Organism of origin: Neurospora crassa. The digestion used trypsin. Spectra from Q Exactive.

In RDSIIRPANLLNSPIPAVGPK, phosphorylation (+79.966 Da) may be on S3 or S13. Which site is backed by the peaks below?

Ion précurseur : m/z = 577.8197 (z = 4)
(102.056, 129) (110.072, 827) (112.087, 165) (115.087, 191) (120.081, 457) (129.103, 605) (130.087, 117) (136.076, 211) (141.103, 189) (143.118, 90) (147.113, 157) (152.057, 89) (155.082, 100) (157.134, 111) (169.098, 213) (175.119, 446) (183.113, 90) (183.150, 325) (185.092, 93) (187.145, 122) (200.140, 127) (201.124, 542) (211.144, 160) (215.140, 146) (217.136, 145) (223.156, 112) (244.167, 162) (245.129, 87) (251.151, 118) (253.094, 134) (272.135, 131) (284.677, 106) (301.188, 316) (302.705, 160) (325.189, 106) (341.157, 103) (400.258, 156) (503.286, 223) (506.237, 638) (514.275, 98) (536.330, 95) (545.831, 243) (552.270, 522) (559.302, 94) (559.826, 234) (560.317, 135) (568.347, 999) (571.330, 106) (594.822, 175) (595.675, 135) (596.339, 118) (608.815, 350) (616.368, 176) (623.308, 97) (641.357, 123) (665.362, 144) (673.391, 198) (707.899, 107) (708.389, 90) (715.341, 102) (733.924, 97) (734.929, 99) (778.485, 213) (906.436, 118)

The site of modification is S3; the peptide is RDS(ph)IIRPANLLNSPIPAVGPK. Fits S3, not S13: b9 2+ at 552.270, b10 2+ at 608.815 and b11 2+ at 665.362.

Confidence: 0.99
Peaks accounted for:
y1: 147.113
y2: 244.167
y3: 301.188
y4: 400.258
y6: 568.347
y6 2+: 284.677
y8: 778.485
b2: 272.135
b9 2+: 552.270
b10 2+: 608.815
b11 2+: 665.362
y1-H2O: 129.103
y1-NH3: 130.087
b3-H3PO4: 341.157
b9-H3PO4 2+: 503.286
b10-H3PO4 2+: 559.826
b11-H3PO4 2+: 616.368
b12-H3PO4 2+: 673.391
int PAVG: 325.189
imm. R-NH3: 112.087